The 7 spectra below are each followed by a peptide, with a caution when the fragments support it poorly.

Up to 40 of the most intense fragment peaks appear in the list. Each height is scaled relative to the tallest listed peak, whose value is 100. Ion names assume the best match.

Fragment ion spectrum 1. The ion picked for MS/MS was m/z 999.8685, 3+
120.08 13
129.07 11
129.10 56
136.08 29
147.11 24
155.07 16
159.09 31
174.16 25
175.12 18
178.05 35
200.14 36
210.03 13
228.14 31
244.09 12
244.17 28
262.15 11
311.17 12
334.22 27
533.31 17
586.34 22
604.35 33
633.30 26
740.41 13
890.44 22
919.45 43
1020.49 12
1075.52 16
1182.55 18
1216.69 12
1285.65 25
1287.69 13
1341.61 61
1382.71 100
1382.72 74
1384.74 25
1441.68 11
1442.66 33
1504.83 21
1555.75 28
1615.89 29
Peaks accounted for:
mz,ion
175.12,y1 +R
586.34,y5
1075.52,y9
1285.65,y11 +PL
1382.71,y12 +P
228.14,b2 +NI
740.41,b7
1615.89,b16
311.17,b3-18
200.14,a2
159.09,Imm-W
Candidates, best first:
* NITAPSRPPPGLTGQKPPLSTWDNSPLR (confidence 90%)

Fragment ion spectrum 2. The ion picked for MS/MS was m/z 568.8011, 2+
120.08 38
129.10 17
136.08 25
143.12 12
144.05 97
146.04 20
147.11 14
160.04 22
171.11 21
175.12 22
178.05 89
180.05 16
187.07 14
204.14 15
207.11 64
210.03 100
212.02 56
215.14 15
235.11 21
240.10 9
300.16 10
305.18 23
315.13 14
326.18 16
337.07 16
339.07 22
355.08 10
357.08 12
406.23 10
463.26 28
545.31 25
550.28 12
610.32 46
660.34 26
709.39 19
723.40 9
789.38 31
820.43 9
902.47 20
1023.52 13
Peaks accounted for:
mz,ion
147.11,y1 +K
204.14,y2 +G
305.18,y3 +T
406.23,y4 +T
463.26,y5 +G
610.32,y6 +F
709.39,y7 +V
1023.52,y10 +GEQ
171.11,b2 +LG
300.16,b3 +E
129.10,y1-18
820.43,y8-17
143.12,a2
315.13,int(GEQ)
120.08,Imm-F
Candidates, best first:
* LGEQVFGTTGK (confidence 99%)

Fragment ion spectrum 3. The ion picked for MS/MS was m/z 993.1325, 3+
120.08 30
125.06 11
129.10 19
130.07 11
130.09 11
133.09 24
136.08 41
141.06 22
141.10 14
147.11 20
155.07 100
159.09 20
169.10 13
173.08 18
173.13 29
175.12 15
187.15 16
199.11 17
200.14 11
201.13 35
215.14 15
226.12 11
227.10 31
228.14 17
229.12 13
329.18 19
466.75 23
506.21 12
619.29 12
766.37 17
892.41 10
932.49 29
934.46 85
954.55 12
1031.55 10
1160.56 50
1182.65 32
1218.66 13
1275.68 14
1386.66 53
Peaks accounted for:
mz,ion
147.11,y1 +K
506.21,y4 +DED
619.29,y5 +I
766.37,y6 +F
934.46,y8 +PA
1160.56,y10 +PE
1386.66,y12 +PE
201.13,b2 +TV
329.18,b3 +Q
892.41,b8
129.10,y1-18
130.09,y1-17
173.13,a2
141.10,int(PA-28)
169.10,int(PA)
187.15,int(TI-28)
199.11,int(EP-28)
200.14,int(VQ-28)
215.14,int(TI)
227.10,int(EP)
228.14,int(VQ)
229.12,int(VE)
120.08,Imm-F
Candidates, best first:
* TVQFSDDVQVETIEPEPEPAFIDEDK (confidence 90%)

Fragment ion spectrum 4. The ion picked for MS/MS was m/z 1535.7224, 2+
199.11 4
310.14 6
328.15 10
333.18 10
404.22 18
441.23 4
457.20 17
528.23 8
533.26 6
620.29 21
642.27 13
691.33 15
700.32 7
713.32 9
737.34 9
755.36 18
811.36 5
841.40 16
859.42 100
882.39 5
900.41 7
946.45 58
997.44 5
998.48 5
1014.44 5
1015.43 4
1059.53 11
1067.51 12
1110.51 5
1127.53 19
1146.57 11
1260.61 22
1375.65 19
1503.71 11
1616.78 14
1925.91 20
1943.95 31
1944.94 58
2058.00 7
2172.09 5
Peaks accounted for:
mz,ion
333.18,y3 +GEK
404.22,y4 +A
533.26,y5 +E
620.29,y6 +S
691.33,y7 +A
859.42,y9 +PA
946.45,y10 +S
1059.53,y11 +L
1146.57,y12 +S
1260.61,y13 +N
1375.65,y14 +D
1503.71,y15 +Q
1616.78,y16 +L
1943.95,y19 +PTE
700.32,b7
900.41,b9 +EA
1014.44,b10 +N
1127.53,b11 +L
841.40,y9-18
1925.91,y19-18
811.36,b8-18
882.39,b9-18
1110.51,b11-17
199.11,int(PT)
310.14,int(PTE-18)
328.15,int(PTE)
441.23,int(LPTE)
457.20,int(PTEE)
528.23,int(PTEEA)
642.27,int(PTEEAN)
Candidates, best first:
* VEGSPTEEANLPTELQDNSLSPAASEAGEK (confidence 99%)

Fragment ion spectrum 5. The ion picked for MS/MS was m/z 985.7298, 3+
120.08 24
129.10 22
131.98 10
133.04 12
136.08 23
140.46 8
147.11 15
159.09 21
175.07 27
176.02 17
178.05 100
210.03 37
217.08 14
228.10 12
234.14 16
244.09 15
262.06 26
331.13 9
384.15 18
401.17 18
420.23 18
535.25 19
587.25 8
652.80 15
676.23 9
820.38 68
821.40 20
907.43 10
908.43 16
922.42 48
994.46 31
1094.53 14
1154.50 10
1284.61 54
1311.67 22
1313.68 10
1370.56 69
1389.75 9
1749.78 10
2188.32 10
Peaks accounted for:
mz,ion
147.11,y1 +K
234.14,y2 +S
420.23,y3 +W
535.25,y4 +D
820.38,y7 +PTS
907.43,y8 +S
994.46,y9 +S
1154.50,y10 +C(cam)
1370.56,y12 +SE
175.07,b2 +SS
129.10,y1-18
244.09,b3-18
331.13,b4-18
401.17,int(PTSD)
133.04,Imm-C(cam)
159.09,Imm-W
Candidates, best first:
* SSSSASSEASETC(cam)QSVSEC(cam)SSPTSDWSK (confidence 90%)

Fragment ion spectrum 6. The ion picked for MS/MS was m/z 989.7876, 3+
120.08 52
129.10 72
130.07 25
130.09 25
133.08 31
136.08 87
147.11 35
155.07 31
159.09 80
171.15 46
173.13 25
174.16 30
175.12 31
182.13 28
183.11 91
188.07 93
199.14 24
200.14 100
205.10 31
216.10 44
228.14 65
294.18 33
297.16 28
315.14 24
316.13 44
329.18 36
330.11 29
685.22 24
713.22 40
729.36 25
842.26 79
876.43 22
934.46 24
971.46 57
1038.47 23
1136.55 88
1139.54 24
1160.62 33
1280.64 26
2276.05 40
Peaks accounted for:
mz,ion
175.12,y1 +R
1139.54,b10-18
120.08,Imm-F
Candidates, best first:
* QTQSVLFHDTSADSM(ox)PVLAC(cam)ERSESR (confidence 45%)
* other (confidence 55%)

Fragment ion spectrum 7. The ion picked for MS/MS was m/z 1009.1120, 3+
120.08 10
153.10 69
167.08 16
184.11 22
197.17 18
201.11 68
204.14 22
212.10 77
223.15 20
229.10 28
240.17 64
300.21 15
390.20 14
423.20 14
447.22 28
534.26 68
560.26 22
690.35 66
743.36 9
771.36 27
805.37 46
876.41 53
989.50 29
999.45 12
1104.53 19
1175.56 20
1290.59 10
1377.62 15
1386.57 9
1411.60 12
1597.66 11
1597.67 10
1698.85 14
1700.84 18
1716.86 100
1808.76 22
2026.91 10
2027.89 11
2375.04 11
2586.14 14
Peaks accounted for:
mz,ion
204.14,y2 +GK
390.20,y4 +GE
447.22,y5 +G
534.26,y6 +S
690.35,y8 +GV
805.37,y9 +D
876.41,y10 +A
989.50,y11 +L
1104.53,y12 +D
1175.56,y13 +A
1290.59,y14 +D
1377.62,y15 +S
2026.91,y22
2375.04,y25 +PNH
2586.14,y27 +PN
229.10,b2 +PM
999.45,b9
1411.60,b29^2
201.11,a2
184.11,int(PN-28)
212.10,int(PN)
423.20,int(PNPN)
560.26,int(PNPNH)
120.08,Imm-F
Candidates, best first:
* PMPNPNPNHPSSSGSFSDADLADGVSGGEGK (confidence 90%)

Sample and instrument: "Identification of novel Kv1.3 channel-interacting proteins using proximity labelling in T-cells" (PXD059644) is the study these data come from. Sample organism: Homo sapiens. Proteins were digested with trypsin. What were the spectra measured on? Q Exactive. Charge deconvolution was applied to those fragments whose charge was readable.